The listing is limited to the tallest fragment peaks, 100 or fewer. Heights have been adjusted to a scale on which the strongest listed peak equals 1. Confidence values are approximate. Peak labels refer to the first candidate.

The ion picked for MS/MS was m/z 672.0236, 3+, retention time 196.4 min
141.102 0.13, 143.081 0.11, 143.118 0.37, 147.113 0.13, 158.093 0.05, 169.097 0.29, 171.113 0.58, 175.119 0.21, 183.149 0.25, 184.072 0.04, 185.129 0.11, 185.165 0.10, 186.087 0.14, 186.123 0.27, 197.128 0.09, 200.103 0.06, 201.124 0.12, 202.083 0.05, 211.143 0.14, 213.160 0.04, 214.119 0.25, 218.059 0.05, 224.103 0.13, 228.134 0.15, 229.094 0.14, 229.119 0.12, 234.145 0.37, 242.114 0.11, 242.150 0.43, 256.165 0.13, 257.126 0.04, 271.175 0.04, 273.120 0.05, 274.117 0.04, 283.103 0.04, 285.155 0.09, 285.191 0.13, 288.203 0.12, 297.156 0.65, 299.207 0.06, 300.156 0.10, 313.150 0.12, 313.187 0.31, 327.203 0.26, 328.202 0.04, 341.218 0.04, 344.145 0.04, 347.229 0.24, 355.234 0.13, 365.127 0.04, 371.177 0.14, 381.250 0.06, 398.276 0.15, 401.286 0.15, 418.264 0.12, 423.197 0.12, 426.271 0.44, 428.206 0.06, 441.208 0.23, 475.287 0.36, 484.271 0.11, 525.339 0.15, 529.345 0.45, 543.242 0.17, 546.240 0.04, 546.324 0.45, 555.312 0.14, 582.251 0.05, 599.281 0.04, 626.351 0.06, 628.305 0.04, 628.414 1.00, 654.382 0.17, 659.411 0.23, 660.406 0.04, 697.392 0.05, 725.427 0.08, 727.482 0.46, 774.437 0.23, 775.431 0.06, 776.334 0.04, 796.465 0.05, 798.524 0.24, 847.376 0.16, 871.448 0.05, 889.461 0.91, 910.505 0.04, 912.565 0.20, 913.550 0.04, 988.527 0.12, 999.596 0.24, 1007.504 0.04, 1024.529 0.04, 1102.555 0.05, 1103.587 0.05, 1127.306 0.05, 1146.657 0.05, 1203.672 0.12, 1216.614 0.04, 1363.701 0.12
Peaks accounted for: 175.119 = y1+ +R, 288.203 = y2+ +L, 401.286 = y3+ +I, 529.345 = y4+ +Q, 628.414 = y5+ +V, 727.482 = y6+ +V, 798.524 = y7+ +A, 912.565 = y8+ +N, 999.596 = y9+ +S, 1146.657 = y10+ +F, 1203.672 = y11+ +G, 1363.701 = y12+ +C(cam), 242.114 = b3+ +GSP, 313.150 = b4+ +A, 441.208 = b5+ +Q, 158.093 = y1-NH3+, 271.175 = y2-NH3+, 224.103 = b3-H2O+, 423.197 = b5-H2O+, 214.119 = a3+, 285.155 = a4+, 273.120 = internal SNA, 297.156 = internal PAQ, 327.203 = internal VVQ, 341.218 = internal VQI, 355.234 = internal QIL, 365.127 = internal C(cam)GF, 371.177 = internal PLC(cam)
Shortlist:
* GSPAQPLC(cam)GFSNAVVQILR [99%]
Formula: C88H144N26O26S
Precursor mass error: +1.2 ppm
Share of listed intensity explained: 36%
Cleavages seen: 15 of 18
Order not fixed by the main ion series: G1-P3, P6-L7
Probable co-eluting peptide: VAAALVEAANNVDDLAGALSK, 3+, precursor 671.36. Ions: 147.113 = y1+, 171.113 = b2+, 234.145 = y2+, 242.150 = b3+, 313.187 = b4+, 347.229 = y3+, 418.264 = y4+, 426.271 = b5+, 475.287 = y5+, 525.339 = b6+, 546.324 = y6+, 654.382 = b7+, 659.411 = y7+, 774.437 = y8+, 889.461 = y9+, 988.527 = y10+, 1216.614 = y12+

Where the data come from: Source organism: Taeniopygia guttata. The protease used was trypsin. The measurements used Q Exactive as the mass spectrometer and HCD for fragmentation.